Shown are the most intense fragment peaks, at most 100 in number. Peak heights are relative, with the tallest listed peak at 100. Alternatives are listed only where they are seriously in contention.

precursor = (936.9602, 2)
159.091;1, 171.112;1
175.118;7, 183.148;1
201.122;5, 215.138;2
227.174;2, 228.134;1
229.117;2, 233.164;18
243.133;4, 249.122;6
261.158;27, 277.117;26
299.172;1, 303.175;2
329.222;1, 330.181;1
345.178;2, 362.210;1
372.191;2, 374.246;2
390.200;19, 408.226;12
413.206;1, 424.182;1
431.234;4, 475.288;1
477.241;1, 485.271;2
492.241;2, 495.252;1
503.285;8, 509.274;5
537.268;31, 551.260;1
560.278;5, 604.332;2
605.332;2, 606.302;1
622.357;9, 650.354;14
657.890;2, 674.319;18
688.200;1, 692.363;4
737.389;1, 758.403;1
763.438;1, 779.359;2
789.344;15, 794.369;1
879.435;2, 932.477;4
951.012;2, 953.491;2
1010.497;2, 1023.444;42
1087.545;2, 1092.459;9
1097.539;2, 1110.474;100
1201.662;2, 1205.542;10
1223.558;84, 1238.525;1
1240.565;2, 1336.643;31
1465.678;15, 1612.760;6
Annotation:
- 175.118: y1 +R
- 303.175: y2 +Q
- 431.234: y3 +Q
- 560.278: y4 +E
- 674.319: y5 +N
- 789.344: y6 +D
- 1023.444: y8 +SF
- 1110.474: y9 +S
- 1223.558: y10 +L
- 1336.643: y11 +I
- 1465.678: y12 +E
- 1612.760: y13 +F
- 261.158: b2 +FL
- 408.226: b3 +F
- 537.268: b4 +E
- 650.354: b5 +I
- 763.438: b6 +L
- 1092.459: y9-18
- 1205.542: y10-18
- 233.164: a2
- 509.274: a4
- 622.357: a5
- 201.122: LS internal
- 215.138: EI-28 internal
- 227.174: IL internal
- 243.133: EI internal
- 249.122: FE-28 internal
- 277.117: FE internal
- 372.191: LFE-18 internal
- 390.200: LFE internal
- 503.285: LFEI internal
Sequence: FLFEILSSFDNEQQR, probability 99%
Molecular formula: C85H125N21O27; Error: +0.3 ppm; Share of listed intensity explained: 90%; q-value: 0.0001; Residues whose order the peaks leave open: F1-L2, S8-F9

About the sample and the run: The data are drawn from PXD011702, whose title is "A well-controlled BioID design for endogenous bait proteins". Organism(s): Homo sapiens. Experimental condition: strain: HCT116; material: cells; treatment: doxorubicin and biotin; dose: doxorubicin 1 µM; biotin 50 µM; time: 24 h; medium: McCoy's 5A with dialyzed FBS; extract: streptavidin enrichment of biotinylated proteins. Digestion: trypsin. Which instrument? Q Exactive. Where isotope peaks gave a fragment's charge, it was converted to its singly charged m/z.